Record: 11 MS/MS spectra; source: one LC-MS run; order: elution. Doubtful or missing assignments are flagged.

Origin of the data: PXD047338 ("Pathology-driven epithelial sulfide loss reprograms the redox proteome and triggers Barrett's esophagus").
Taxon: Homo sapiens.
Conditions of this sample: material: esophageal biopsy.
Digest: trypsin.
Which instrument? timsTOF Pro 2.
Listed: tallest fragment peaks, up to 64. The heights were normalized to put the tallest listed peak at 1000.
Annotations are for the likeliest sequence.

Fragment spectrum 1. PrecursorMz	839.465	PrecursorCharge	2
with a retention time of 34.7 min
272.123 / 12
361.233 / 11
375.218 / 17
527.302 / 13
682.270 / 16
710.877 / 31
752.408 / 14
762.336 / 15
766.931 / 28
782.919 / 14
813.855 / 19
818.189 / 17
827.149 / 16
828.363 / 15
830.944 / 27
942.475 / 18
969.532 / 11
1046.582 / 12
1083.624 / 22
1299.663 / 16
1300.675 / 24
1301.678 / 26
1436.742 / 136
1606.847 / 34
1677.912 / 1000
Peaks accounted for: 361.233 = b3-H2O | 375.218 = y3 | 782.919 = y13++ | 830.944 = p-NH3++ | 1046.582 = b9 | 1299.663 = y11 | 1300.675 = y11 iso1 | 1301.678 = y11 iso2 | 1436.742 = y12 | 1677.912 = p
Proposed peptide: LKHPQAEEIEKDIK (fairly confident, 90%)

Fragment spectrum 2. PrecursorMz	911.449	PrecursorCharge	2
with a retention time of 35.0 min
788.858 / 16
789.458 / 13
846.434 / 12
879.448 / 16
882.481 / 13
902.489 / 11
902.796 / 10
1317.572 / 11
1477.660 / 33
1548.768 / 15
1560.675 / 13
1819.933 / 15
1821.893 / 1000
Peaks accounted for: 788.858 = b14++ | 879.448 = y8 | 1477.660 = b13 | 1821.893 = p
Proposed peptide: ALEQETRDGGQEYVVK (tentative, 60%)

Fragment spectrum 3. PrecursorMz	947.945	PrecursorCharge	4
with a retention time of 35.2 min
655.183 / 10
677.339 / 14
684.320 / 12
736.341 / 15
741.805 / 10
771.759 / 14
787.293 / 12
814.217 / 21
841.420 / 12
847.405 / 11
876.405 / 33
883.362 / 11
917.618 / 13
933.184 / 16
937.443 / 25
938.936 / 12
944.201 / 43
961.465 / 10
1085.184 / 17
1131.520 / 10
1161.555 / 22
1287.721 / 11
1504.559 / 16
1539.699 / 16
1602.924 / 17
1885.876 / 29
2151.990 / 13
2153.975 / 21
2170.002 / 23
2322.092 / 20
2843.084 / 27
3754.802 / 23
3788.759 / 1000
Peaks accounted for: 684.320 = y19+++ | 876.405 = y7 | 1161.555 = y22++ | 2151.990 = y20 | 2322.092 = y22 | 3788.759 = p
Proposed peptide: GTEIHGQGRSQTSQAVTGGHTQIQAGSHTETVEQDR (tentative, 60%)

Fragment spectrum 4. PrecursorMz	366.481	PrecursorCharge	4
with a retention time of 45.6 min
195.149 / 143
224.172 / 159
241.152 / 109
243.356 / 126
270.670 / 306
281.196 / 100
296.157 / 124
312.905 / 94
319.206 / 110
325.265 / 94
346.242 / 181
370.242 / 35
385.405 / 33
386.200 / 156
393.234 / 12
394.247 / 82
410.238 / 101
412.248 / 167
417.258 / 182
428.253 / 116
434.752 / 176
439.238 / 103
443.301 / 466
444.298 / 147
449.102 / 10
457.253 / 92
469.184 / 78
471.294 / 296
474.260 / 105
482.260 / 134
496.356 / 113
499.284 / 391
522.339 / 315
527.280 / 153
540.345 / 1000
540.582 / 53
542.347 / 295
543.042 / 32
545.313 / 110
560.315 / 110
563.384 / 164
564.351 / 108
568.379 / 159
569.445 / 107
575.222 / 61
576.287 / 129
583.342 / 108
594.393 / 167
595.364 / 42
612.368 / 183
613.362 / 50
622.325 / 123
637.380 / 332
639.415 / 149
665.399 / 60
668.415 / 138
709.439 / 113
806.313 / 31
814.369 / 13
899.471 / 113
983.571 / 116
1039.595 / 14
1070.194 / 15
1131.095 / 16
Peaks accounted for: 281.196 = b3-H2O | 296.157 = TPP internal | 319.206 = y6++ | 346.242 = y3 | 410.238 = b4-H2O | 417.258 = y8-H2O++ | 428.253 = b4 | 443.301 = y4 | 482.260 = b5-NH3 | 499.284 = b5 | 540.345 = y5 | 612.368 = b6
Proposed peptide: GKLEAIITPPPAKK (confident, 99%)

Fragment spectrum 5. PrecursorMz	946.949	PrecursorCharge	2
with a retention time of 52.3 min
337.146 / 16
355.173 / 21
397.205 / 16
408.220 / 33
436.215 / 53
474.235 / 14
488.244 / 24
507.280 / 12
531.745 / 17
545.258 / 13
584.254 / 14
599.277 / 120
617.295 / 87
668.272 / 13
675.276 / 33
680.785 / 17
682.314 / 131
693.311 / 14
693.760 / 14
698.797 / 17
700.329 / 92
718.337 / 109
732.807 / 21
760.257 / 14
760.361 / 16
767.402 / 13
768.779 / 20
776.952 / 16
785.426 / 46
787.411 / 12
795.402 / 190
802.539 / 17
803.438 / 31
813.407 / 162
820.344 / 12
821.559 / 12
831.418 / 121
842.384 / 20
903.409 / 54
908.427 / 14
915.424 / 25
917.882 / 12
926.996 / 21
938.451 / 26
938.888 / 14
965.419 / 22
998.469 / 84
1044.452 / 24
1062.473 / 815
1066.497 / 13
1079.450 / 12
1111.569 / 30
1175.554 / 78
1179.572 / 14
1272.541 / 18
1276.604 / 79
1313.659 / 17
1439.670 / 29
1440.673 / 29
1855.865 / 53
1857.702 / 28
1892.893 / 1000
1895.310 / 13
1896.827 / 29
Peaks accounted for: 337.146 = b3-H2O | 436.215 = b4-H2O | 531.745 = y9++ | 599.277 = b5-H2O | 617.295 = b5 | 700.329 = b6-H2O | 718.337 = b6 | 813.407 = b7-H2O | 831.418 = b7 | 965.419 = y8 | 998.469 = y9-CH4SO | 1044.452 = y9-H2O | 1062.473 = y9 | 1175.554 = y10 | 1276.604 = y11 | 1439.670 = y12 | 1440.673 = y12 iso1 | 1892.893 = p
Proposed peptide: EPQVYTLPPSQEEM(+15.99)TK (fairly confident, 90%)

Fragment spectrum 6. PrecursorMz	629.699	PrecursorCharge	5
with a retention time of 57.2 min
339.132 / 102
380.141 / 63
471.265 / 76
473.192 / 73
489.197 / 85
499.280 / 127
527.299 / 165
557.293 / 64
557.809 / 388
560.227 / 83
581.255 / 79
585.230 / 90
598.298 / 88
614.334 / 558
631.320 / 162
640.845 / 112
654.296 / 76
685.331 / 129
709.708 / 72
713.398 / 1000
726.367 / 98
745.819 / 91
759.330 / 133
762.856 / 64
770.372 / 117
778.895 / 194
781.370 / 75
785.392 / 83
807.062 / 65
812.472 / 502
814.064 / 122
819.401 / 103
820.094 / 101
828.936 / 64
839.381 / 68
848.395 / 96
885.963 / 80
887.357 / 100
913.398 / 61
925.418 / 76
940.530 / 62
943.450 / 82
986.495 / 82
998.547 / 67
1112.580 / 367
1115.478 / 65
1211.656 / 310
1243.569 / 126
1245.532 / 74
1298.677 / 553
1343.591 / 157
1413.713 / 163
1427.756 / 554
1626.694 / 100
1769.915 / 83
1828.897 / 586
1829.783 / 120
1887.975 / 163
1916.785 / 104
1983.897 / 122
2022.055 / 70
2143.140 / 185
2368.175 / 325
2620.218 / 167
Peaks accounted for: 489.197 = b6 | 499.280 = y9++ | 527.299 = y4 | 585.230 = b8-H2O | 614.334 = y5 | 640.845 = y12-H2O++ | 713.398 = y6 | 770.372 = y14-NH3++ | 778.895 = y14++ | 812.472 = y7 | 819.401 = y15-H2O++ | 940.530 = y8 | 1112.580 = y10 | 1211.656 = y11 | 1298.677 = y12 | 1829.783 = b19-NH3 | 1916.785 = b20-NH3 | 2368.175 = y21
Proposed peptide: EASSGGGGSSSNFHINVEESVDGQVVSSHKR (fairly confident, 90%)

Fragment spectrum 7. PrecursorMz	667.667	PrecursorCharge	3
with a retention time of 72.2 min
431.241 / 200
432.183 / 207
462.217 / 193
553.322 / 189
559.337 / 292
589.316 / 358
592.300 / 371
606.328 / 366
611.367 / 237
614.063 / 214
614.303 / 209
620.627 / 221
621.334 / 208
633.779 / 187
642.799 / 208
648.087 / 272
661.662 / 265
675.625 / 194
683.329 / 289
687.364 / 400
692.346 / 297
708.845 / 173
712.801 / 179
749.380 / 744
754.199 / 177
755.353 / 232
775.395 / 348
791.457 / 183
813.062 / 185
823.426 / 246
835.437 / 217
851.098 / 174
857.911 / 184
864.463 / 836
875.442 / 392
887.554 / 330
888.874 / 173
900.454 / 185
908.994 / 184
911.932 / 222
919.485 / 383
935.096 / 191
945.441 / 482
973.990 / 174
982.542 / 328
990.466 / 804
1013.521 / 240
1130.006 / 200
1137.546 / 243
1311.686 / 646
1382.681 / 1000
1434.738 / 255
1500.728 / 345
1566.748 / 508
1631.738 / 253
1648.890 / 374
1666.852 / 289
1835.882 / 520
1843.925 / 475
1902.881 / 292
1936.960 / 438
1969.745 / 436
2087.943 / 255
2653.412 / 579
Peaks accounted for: 614.303 = b10++ | 633.779 = y11-H2O++ | 642.799 = y11++ | 661.662 = p-H2O+++ | 687.364 = y6 | 864.463 = b7 | 875.442 = y8 | 990.466 = y9 | 1137.546 = y10
Proposed peptide: KQALYLM(+15.99)FDTSQESPVK (fairly confident, 90%)

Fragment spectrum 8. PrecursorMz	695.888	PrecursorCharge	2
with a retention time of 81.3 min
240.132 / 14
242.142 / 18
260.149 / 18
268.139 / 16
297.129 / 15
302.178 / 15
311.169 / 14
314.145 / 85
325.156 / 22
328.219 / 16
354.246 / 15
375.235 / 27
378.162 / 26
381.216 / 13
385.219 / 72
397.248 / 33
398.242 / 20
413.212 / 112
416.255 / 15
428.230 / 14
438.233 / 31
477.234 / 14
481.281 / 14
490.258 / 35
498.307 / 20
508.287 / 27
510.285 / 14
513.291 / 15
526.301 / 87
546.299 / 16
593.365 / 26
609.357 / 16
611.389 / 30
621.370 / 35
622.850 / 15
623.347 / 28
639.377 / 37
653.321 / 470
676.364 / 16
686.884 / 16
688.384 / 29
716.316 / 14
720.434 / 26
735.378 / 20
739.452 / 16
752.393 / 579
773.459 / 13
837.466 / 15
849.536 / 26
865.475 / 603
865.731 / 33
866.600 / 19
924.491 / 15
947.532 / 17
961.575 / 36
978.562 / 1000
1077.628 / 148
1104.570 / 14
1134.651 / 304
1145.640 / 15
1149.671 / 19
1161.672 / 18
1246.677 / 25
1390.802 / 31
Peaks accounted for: 314.145 = b4 | 375.235 = y3 | 378.162 = VYD internal | 385.219 = a5 | 398.242 = QGVI internal | 413.212 = b5 | 477.234 = VYDV internal | 490.258 = y4 | 508.287 = b6-H2O | 526.301 = b6 | 611.389 = a7 | 621.370 = b7-H2O | 622.850 = y11-H2O++ | 623.347 = y11-NH3++ | 639.377 = b7 | 653.321 = y5 | 686.884 = p-H2O++ | 720.434 = b8-H2O | 752.393 = y6 | 865.475 = y7 | 978.562 = y8 | 1077.628 = y9 | 1134.651 = y10
Proposed peptide: GAQGVILVYDVTR (confident, 99%)

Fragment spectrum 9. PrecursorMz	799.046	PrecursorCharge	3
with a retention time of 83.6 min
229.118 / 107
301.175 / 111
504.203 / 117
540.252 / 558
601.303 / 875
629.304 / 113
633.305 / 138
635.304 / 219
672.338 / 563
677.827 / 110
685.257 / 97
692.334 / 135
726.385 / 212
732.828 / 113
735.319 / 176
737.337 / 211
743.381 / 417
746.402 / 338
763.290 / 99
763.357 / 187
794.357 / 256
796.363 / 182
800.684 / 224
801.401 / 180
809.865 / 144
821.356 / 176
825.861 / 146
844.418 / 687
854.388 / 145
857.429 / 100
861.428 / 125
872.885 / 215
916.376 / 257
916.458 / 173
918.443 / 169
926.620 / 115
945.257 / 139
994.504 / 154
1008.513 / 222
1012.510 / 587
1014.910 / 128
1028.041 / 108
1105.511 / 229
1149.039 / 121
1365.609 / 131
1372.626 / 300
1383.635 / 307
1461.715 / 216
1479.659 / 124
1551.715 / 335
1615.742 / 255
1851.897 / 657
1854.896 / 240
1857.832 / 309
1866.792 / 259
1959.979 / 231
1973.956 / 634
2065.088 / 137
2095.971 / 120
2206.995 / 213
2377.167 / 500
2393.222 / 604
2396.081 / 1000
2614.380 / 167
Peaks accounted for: 601.303 = y5 | 672.338 = y6 | 743.381 = y7 | 746.402 = b7 | 844.418 = y8 | 861.428 = b8 | 994.504 = y10-H2O | 1012.510 = y10 | 1365.609 = b12-H2O | 1383.635 = b12 | 1551.715 = b14
Proposed peptide: AYTSPLIDM(+15.99)FNNPATAAPNSQR (fairly confident, 90%)

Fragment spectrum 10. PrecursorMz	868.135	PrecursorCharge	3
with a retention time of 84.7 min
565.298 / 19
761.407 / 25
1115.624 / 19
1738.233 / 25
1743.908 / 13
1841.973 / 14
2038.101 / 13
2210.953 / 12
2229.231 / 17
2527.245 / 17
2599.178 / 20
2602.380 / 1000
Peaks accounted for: 565.298 = y5 | 1841.973 = b17 | 2038.101 = b19 | 2229.231 = y21 | 2602.380 = p
Proposed peptide: FPEPGAIKVPEQGYTKVPVPGYTK (tentative, 60%)

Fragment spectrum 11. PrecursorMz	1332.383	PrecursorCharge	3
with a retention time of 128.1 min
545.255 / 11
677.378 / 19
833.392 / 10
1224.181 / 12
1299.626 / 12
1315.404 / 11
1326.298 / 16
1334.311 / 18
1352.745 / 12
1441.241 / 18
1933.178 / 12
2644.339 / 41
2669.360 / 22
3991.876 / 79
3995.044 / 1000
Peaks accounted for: 1352.745 = y14 | 1441.241 = y29++ | 2669.360 = y27
Proposed peptide: LEVSVDGLTLSPDPEERPGAEGAPLLPPPLPPPSPPGSGR (doubtful, 35%) or MERPWGAADGLSRWPHGLGLLLLLQLLPPSTLSQDR as its M+1 isotope (doubtful, 25%)